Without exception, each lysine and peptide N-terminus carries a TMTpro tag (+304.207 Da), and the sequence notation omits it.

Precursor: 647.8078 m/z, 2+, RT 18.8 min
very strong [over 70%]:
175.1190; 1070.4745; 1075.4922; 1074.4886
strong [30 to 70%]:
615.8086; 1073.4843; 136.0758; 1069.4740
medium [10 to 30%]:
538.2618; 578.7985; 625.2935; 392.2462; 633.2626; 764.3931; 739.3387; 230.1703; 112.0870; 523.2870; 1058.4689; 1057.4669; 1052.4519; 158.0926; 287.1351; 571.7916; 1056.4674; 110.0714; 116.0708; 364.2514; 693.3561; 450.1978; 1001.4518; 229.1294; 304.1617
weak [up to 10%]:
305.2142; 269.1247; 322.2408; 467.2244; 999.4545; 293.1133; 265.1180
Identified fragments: y1 +R = 175.12; y2 +E = 304.16; y3 +Y = 467.22; y4 +A = 538.26; y5 +S = 625.29; b1 +S = 392.25; b2 +M = 523.29; y1-NH3 = 158.09; y2-NH3 = 287.14; y3-NH3 = 450.20; b4-CH4SO = 693.36; b4-H2O = 739.34; b5-CH4SO = 764.39; a1 = 364.25; p-CH4SO 2+ = 615.81; Imm-R-NH3 = 112.09; Imm-Y = 136.08; intact tag = 305.21
Proposed peptide: SMM[Oxidation]SAYER (prob. 95%); SM[Oxidation]MSAYER (prob. 5%)
The fragments leave the site open.
Chemical formula: C47[13C]7H88N12[15N]2O18S2 | Intensity explained: 43% | Source protein: Protein SON (SON, P18583) | Species: Homo sapiens | Observed mass: 1293.601 Da | Order taken from the database: none

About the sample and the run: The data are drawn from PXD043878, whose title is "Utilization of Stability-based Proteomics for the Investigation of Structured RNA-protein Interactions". Organism of origin: Homo sapiens. Conditions of this sample: strain: LNCaP; material: nuclear lysate. Digestion was done with trypsin. Fragmentation was carried out by HCD, with Orbitrap Exploris 480 as the instrument.